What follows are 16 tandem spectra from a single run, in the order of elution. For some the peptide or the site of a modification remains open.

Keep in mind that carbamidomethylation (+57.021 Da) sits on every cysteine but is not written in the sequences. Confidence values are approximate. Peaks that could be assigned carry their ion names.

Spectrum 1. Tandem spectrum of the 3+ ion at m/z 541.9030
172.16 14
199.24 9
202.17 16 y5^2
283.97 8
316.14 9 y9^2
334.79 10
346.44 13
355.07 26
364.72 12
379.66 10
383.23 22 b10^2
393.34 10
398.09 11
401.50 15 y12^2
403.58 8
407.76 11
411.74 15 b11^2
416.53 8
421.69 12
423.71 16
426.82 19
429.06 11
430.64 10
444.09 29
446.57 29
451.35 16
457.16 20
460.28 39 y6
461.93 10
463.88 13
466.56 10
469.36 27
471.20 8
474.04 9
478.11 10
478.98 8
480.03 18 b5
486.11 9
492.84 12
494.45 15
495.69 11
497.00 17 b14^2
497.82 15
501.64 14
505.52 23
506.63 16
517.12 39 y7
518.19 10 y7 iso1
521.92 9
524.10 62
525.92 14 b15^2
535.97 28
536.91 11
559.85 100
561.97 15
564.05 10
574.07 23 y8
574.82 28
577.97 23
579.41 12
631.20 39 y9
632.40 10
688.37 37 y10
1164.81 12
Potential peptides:
  PTHSGGGGGGGGGGGGGGGGGGR | high, 90%
Order taken from the database: P1-G5, G19-R23

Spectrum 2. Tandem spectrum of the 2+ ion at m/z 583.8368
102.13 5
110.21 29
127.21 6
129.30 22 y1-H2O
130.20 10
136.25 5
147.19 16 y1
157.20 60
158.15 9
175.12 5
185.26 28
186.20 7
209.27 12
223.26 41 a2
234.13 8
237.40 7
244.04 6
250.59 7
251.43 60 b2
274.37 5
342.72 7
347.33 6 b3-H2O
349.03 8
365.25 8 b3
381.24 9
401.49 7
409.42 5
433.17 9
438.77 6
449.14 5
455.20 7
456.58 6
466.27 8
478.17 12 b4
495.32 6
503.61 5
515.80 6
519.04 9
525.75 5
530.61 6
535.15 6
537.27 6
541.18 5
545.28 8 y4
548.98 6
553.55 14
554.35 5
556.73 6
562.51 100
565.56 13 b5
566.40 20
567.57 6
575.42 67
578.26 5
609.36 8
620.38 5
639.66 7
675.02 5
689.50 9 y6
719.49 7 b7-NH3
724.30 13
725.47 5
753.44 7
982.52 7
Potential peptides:
  HLNLSGNK[Carbamyl]IK | high, 85%
  something else | very low, 15%
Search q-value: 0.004 | Order taken from the database: H1-L2, N7-I9

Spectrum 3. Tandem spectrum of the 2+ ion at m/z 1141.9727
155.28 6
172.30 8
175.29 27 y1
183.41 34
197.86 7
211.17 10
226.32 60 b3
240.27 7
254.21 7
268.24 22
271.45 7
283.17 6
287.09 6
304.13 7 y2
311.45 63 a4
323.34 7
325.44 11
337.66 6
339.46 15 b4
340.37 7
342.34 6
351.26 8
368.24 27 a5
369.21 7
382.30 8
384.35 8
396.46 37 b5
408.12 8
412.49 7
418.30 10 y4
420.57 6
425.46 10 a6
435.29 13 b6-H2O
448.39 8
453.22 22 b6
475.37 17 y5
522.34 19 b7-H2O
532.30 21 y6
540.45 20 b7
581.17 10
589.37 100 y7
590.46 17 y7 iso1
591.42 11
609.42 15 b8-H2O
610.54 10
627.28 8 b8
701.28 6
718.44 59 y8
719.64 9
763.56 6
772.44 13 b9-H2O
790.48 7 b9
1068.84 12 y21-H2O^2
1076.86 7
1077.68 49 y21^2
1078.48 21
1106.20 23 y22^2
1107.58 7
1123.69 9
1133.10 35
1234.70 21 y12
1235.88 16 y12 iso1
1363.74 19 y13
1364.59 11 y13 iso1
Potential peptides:
  AGPLGGSSYEEEEEEEGGGGGER selected as M+1 | high, 90%
Order taken from the database: none

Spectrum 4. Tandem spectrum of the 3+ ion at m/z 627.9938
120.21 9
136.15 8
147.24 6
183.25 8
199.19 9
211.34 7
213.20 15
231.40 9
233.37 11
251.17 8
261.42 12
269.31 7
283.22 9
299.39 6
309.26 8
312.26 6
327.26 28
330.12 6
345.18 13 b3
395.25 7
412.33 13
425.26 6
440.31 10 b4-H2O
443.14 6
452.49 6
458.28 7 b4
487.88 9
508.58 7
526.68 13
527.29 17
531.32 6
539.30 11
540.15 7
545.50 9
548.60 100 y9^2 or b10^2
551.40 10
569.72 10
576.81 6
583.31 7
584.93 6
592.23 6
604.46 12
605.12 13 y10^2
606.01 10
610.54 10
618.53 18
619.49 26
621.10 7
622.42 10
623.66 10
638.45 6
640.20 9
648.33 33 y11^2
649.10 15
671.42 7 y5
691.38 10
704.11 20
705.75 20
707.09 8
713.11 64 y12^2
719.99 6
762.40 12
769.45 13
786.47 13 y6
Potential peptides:
  ETNLESLPLVDTHSK[Carbamyl]R | low, 55%
  something else | low, 45%

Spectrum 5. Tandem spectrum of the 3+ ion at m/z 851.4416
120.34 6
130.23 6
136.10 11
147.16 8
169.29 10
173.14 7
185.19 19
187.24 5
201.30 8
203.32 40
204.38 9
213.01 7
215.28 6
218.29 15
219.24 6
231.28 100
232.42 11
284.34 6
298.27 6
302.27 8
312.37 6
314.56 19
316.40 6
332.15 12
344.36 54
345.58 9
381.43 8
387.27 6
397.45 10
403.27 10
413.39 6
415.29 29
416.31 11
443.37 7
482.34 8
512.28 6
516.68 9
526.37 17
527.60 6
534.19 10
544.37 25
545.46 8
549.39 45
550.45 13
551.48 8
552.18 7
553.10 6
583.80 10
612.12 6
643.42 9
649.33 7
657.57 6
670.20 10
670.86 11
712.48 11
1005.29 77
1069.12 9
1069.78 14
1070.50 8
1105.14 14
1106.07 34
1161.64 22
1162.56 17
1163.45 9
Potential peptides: unknown

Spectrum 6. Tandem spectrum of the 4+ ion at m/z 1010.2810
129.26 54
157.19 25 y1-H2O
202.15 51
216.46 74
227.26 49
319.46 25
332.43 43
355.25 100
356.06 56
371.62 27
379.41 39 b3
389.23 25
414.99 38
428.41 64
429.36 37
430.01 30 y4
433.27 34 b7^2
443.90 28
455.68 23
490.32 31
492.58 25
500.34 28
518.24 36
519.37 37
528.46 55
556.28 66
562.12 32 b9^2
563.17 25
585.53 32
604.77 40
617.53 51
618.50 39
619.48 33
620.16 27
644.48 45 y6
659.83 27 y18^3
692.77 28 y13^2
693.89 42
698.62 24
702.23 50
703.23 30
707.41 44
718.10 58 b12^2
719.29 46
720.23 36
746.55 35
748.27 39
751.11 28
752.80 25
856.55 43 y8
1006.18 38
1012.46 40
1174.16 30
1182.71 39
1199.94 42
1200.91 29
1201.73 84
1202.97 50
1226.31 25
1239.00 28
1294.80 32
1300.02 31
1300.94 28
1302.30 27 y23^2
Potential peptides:
  KLHDEEIQELQAQIQEQHVQIDVDVSKPDLTAALR selected as M+1 | high, 85%
  something else | very low, 15%
Protein match: Vimentin (Vim, P20152) | Order taken from the database: K1-H3, D4-I7, Q8-E9, L10-A12, Q13-Q17, H18-D22, V23-K27, P28-D29, L30-T31, A32-R35

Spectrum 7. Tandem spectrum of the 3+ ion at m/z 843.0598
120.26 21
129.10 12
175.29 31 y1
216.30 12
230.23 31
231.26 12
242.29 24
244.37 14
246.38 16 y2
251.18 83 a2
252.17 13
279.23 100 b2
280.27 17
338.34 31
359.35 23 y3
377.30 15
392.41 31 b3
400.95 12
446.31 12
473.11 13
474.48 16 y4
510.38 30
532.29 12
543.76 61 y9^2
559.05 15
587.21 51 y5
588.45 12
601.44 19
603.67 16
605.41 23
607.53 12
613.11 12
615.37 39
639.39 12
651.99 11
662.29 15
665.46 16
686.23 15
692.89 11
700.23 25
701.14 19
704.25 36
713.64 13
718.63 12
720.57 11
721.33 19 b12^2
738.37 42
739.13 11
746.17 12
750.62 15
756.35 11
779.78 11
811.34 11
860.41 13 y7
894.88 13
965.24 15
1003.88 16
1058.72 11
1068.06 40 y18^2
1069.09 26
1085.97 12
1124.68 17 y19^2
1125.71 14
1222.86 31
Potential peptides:
  DYIQSTMETEKDPQCLLDLAR selected as M+1 | moderate, 70%
  DYIQSTMETEKDPQ[Deamidated]CLLDLAR | very low, 10%
  DYIQ[Deamidated]STMETEKDPQCLLDLAR | very low, 10%

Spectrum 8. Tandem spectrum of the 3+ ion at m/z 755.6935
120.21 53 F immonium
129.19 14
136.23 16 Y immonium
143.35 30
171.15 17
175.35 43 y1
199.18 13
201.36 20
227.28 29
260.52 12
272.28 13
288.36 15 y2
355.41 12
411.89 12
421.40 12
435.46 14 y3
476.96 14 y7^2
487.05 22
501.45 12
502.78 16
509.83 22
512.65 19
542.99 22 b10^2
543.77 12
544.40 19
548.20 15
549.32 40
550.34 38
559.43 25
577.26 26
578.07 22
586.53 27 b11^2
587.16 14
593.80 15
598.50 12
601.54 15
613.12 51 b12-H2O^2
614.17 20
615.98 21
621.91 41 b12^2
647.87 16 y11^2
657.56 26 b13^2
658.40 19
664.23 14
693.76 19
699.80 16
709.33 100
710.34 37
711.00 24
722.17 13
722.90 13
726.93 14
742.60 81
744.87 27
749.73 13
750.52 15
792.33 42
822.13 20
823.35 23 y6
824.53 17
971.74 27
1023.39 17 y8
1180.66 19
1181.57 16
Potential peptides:
  KYDADSSGFISAAELCN[Deamidated]FLR | moderate, 70%
  KYDADSSGFISAAELCNFLR selected as M+1 | very low, 25%
A deamidated peptide is hard to tell from a heavier isotope of the unmodified one.
Protein match: Secretagogin (Scgn, Q91WD9)

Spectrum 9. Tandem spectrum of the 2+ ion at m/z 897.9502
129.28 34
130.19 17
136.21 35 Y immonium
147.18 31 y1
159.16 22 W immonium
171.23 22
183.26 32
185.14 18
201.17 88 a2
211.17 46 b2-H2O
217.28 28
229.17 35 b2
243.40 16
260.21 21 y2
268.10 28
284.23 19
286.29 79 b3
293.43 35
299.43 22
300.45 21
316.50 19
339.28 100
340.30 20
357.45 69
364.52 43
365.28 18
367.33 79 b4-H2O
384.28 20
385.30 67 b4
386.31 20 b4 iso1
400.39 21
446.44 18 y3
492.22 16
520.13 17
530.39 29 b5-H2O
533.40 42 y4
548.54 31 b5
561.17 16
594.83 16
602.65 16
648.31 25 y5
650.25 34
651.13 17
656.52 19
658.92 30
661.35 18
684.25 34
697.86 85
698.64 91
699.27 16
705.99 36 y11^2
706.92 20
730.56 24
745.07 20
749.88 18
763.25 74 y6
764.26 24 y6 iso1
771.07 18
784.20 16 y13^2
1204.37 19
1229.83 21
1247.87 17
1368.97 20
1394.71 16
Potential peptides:
  EVGVYEALK[Carbamyl]DDSWLK | high, 90%
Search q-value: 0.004 | Order taken from the database: E1-V2, E6-K9

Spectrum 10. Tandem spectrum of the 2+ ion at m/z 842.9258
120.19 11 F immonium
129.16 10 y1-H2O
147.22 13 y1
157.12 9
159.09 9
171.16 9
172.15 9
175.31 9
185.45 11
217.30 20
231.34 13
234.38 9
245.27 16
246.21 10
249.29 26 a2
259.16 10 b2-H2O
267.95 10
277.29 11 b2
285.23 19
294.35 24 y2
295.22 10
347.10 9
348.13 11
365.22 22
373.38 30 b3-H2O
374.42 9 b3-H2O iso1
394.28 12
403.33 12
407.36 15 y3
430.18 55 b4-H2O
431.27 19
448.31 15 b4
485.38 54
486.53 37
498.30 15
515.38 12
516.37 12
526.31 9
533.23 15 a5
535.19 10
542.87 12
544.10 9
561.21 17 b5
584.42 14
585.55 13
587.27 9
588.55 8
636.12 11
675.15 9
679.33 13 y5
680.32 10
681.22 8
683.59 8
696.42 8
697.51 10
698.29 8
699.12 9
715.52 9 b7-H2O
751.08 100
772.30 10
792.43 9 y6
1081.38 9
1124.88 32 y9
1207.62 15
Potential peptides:
  EFNGLGDCLTK[Carbamyl]IFK | high, 85%
  something else | very low, 15%
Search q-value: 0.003 | Protein match: ADP/ATP translocase 1 (Slc25a4, P48962) | Order taken from the database: E1-F2, N3-G4, G6-C8, T10-K11

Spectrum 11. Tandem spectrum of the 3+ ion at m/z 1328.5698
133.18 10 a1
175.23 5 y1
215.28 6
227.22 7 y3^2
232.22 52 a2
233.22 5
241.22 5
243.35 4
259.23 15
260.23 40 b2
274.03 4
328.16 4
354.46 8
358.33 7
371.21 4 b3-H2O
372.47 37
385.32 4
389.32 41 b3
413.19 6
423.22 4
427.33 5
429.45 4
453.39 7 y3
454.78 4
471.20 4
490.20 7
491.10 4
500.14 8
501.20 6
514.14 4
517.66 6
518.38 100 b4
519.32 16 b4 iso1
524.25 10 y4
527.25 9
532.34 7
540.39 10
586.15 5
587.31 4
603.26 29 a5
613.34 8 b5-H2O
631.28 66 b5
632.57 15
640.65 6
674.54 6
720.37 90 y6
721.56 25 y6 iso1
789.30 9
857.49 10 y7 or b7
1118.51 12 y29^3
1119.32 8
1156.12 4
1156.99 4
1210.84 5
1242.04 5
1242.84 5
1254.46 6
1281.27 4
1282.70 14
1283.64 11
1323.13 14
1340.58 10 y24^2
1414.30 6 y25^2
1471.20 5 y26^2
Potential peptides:
  CVEELPEWNFDGSSTFQSEGSN[Deamidated]SDM[Oxidation]YLHPVAMFR | very low, 35%
  CVEELPEWNFDGSSTFQ[Deamidated]SEGSNSDM[Oxidation]YLHPVAMFR | very low, 35%
  something else | very low, 30%
The doubt is over which residue is modified.

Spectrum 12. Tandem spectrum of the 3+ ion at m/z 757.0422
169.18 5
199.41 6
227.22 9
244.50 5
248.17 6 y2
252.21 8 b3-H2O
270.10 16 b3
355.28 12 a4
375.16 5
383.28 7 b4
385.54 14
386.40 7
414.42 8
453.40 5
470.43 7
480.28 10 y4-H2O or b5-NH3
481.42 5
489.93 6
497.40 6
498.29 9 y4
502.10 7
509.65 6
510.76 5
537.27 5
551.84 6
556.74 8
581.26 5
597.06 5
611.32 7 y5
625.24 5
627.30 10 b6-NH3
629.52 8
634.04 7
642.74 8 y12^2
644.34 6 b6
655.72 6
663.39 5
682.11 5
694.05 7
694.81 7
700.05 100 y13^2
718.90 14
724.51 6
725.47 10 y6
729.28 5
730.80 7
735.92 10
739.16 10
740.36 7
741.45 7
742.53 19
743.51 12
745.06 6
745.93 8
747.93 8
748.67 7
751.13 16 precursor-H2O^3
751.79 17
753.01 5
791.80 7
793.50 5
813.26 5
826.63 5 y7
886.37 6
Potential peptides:
  DGPLNM[Oxidation]ILDDGGDLTNLIHTK selected as M+1 | moderate, 75%
  something else | very low, 25%

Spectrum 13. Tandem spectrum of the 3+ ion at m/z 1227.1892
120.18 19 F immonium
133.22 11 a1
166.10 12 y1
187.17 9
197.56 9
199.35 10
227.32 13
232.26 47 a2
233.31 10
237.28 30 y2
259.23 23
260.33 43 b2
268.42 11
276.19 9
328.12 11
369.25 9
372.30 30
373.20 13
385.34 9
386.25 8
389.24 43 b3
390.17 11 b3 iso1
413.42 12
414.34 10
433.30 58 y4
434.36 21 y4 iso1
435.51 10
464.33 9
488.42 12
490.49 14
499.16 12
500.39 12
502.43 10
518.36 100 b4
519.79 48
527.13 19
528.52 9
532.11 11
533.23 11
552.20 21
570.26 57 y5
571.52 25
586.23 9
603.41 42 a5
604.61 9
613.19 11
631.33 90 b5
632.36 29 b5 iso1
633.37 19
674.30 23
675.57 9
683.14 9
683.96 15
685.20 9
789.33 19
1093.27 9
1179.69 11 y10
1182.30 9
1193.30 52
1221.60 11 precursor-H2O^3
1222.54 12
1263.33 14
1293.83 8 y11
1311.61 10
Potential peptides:
  CVEELPEWNFDGSSTFQSEGSNSDMYLHPVAM[Oxidation] | high, 90%
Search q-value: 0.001 | Protein match: Glutamine synthetase (Glul, P15105) | Order taken from the database: C1-V2, P6-S21, S23-L27, P29-V30

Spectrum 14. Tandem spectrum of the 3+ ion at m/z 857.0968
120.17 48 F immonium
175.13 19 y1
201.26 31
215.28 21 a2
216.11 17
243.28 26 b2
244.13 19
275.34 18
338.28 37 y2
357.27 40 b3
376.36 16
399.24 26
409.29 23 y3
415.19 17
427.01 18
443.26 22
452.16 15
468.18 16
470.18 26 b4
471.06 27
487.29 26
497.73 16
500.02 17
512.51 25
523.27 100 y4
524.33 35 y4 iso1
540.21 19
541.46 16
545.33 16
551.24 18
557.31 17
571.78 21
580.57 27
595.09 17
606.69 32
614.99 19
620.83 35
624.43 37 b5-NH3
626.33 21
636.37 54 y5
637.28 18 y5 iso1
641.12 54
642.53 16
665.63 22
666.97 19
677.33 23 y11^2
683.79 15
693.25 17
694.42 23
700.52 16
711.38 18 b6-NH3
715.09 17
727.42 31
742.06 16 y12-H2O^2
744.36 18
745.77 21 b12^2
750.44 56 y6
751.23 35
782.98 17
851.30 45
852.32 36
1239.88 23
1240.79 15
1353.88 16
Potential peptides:
  LENLK[Carbamyl]SLDLFNCEVTNLNAYR | high, 90%
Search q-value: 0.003 | Protein match: Acidic leucine-rich nuclear phosphoprotein 32 family member A (Anp32a, O35381) | Order taken from the database: L1-E2, K5-F10, N11-C12, E13-T15

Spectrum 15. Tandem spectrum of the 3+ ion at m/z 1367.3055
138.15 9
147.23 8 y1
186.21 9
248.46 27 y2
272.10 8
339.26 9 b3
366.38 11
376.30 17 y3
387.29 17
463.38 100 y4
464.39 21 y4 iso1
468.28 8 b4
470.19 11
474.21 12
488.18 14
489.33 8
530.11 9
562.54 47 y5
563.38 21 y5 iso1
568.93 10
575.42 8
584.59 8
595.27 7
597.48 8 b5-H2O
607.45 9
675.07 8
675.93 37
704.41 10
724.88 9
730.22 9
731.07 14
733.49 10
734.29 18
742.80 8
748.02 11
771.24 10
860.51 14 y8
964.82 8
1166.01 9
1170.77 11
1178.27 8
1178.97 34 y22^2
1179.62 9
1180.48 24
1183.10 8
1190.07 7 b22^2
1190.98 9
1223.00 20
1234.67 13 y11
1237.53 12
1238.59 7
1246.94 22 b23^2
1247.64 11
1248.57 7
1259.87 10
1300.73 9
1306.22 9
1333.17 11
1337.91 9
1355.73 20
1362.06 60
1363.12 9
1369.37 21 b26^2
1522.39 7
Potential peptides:
  QPLQ[Deamidated]FHVFDAEDGATSPSSDTFLGSTECTLGQIVSQTK | very low, 25%
  QPLQFHVFDAEDGATSPSSDTFLGSTECTLGQIVSQTK selected as M+1 | very low, 20%
  something else | low, 55%
A deamidated peptide is hard to tell from a heavier isotope of the unmodified one.

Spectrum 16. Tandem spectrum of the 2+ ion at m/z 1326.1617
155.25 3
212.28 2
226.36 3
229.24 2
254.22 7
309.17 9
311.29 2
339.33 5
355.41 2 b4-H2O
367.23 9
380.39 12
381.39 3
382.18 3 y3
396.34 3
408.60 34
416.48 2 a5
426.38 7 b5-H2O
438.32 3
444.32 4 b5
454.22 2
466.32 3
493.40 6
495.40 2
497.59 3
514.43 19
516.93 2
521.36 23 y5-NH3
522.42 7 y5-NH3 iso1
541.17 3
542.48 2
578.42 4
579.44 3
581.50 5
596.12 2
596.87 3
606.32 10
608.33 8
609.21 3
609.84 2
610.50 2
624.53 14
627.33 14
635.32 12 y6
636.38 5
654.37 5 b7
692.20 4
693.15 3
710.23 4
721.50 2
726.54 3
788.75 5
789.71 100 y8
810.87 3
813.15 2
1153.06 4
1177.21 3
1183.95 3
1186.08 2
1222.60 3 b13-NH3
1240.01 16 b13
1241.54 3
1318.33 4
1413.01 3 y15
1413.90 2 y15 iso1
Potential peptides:
  SLDGAPIGVVDQSPPGEGSVPGPGVISY | high, 90%
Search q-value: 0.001 | Protein match: Band 4.1-like protein 2 (Epb41l2, O70318) | Order taken from the database: S1-A5, P6-I7, G8-S13, P14-V20, P21-G22, P23-V25, I26-Y28

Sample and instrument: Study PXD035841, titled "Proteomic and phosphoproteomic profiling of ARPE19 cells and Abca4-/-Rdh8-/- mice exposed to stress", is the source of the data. Species listed for the study: Homo sapiens and Mus musculus. Sample conditions: genotype: Abca4-/-Rdh8-/- double knockout; material: retina. Enzymatic digestion was performed using trypsin. How were the spectra acquired? On Orbitrap Fusion Lumos, using HCD. Fragment m/z values are accurate only to about 0.5.